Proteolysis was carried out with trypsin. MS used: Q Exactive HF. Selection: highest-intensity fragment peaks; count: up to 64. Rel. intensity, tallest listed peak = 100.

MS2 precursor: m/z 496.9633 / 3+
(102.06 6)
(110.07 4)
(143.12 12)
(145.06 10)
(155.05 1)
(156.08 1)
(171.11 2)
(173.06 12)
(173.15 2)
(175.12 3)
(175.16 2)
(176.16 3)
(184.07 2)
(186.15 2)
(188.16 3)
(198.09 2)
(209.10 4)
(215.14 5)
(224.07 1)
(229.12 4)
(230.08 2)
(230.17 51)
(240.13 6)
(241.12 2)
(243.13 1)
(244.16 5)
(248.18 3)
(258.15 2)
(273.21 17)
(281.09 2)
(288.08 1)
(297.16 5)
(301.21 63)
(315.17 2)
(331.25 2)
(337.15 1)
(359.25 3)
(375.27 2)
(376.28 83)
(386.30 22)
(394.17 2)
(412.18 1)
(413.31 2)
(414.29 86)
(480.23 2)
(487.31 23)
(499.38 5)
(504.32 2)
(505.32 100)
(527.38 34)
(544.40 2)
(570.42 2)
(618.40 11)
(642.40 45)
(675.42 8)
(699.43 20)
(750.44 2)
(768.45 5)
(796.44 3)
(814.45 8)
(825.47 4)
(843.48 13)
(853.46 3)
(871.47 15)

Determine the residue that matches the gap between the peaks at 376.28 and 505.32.
A difference of 129.04 is observed; it matches glutamate (E), residue mass 129.04.

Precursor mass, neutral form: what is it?
1487.868 Da, i.e. (m/z − 1.00728) × 3.

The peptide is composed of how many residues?
The peptide is 10 residues long.

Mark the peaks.
102.06 immonium E | 143.12 internal-GL-28 | 145.06 internal-DG-28 | 171.11 internal-GL | 173.06 internal-DG | 215.14 internal-LE-28 | 229.12 internal-LD | 230.08 internal-GN(+0.98)G | 230.17 whole tag | 243.13 internal-LE | 244.16 y2-18(2+) | 273.21 a1 | 288.08 internal-DGN(+0.98) | 301.21 b1 | 359.25 y1-17 | 376.28 y1 | 386.30 a2 | 414.29 b2 | 487.31 y2-18 | 499.38 a3 | 505.32 y2 | 527.38 b3 | 618.40 y3 | 642.40 b4 | 675.42 y4 | 699.43 b5 | 796.44 b6-18 | 814.45 b6 | 843.48 a7 | 853.46 b7-18 | 871.47 b7

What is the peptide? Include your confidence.
(+229.16)-AILDGN(+0.98)GLEK(+229.16)
Conf.: 0.99

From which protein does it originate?
Prostaglandin reductase 2 (Ptgr2, Q8VDQ1), residues 107 to 116.

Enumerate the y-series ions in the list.
y1, y2, y3 and y4.

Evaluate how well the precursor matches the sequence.
The calculated m/z equals 496.9606; accordingly, the error equals +5.3 ppm.